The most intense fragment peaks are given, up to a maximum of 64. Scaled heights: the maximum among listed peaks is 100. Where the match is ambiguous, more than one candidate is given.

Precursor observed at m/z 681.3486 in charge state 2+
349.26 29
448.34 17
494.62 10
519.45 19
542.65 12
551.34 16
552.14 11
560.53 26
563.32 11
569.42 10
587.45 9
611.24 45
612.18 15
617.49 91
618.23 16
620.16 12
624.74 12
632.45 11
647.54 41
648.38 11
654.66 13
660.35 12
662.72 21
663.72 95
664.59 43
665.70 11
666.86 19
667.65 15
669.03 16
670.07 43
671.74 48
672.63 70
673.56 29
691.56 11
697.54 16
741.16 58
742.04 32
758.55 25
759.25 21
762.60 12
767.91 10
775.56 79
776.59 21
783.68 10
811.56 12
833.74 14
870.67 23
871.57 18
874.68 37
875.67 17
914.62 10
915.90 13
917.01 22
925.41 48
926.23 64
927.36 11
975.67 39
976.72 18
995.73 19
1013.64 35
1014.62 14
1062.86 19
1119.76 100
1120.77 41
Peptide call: LEGSTVQQAVSDK, 0.99
Chemical formula: C56H96N16O23
Theoretical neutral mass: 1360.6834 Da
Precursor error: -0.6 ppm
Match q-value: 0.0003
Neutral mass: 1360.683 Da
Residues the ladder does not order: L1-E2, G3-S4, S11-K13
Labelled peaks: {"1119.76": "y11", "775.56": "y7", "672.63": "parent-H2O++", "647.54": "y6", "1120.77": "y11 M+1", "975.67": "y9", "874.68": "y8", "1013.64": "b10", "349.26": "y3", "560.53": "y11++", "758.55": "y7-NH3", "776.59": "y7 M+1", "519.45": "y5", "995.73": "b10-H2O", "976.72": "y9 M+1", "875.67": "y8 M+1", "448.34": "y4", "697.54": "b7-H2O", "1014.62": "b10 M+1", "648.38": "y6 M+1", "914.62": "b9", "569.42": "b6-H2O", "587.45": "b6"}

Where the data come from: The sample was obtained from Selaginella moellendorffii. The sample: run type: fraction series; material: green tissue; extract: native protein extract, size exclusion chromatography; fraction: SEC fraction 30. The protein sample was treated with trypsin for digestion. Instrument used: Orbitrap Fusion Lumos. Fragment m/z values are accurate only to about 0.5.